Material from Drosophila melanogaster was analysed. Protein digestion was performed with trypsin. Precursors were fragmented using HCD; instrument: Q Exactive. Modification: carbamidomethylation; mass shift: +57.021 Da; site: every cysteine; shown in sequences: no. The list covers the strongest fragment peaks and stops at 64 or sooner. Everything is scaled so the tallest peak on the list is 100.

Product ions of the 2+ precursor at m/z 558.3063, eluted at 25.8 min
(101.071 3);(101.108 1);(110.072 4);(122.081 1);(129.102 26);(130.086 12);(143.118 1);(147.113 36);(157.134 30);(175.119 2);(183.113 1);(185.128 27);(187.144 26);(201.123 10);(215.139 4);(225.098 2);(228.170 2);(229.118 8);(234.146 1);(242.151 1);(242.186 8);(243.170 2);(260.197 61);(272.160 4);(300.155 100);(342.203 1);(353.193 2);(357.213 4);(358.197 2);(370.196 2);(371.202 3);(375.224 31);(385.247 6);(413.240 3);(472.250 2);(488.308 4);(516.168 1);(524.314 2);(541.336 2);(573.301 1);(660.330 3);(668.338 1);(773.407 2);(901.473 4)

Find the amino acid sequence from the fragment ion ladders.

With a charge of 2+, the precursor at m/z 558.3063 amounts to 1114.598 Da as a neutral molecule.

y series, read from the C-terminus, starting from water plus a proton (19.018):
y1 147.113: +128.095 = K
y2 234.146: +87.033 = S
y3 371.202: +137.056 = H
y4 472.250: +101.048 = T
y5 573.301: +101.051 = T
y6 660.330: +87.029 = S
y7 773.407: +113.077 = L/I
y? 901.473: +128.066 = maybe Q, or A + G; order not shown
Between the last y ion and the whole peptide (MH+): 214.13 = maybe L/I + T; order not shown

b-ion series, N-terminus onward, starting at 1.007 (a proton):
b2 215.139: +214.132 = maybe L/I + T; order not shown
b3 272.160: +57.021 = G

Across the two ladders, b 272.160 to the complement of y 773.407: 71.05 = A

Combined: <214.132>GALSTTHSK. These steps give only the mass of each gap. Read L as L or I.

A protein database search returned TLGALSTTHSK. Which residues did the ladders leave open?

214.132: TL, 214.132 by calculation
The whole peptide comes to 1114.598 Da, against 1114.598 measured.

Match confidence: confident
Ions assigned: 101.108 = immonium K; 110.072 = immonium H; 129.102 = y1-H2O; 130.086 = y1-NH3; 147.113 = y1; 187.144 = a2; 215.139 = b2; 234.146 = y2; 242.151 = LGA internal; 272.160 = b3; 353.193 = y3-H2O; 371.202 = y3; 472.250 = y4; 573.301 = y5; 660.330 = y6; 773.407 = y7; 901.473 = y9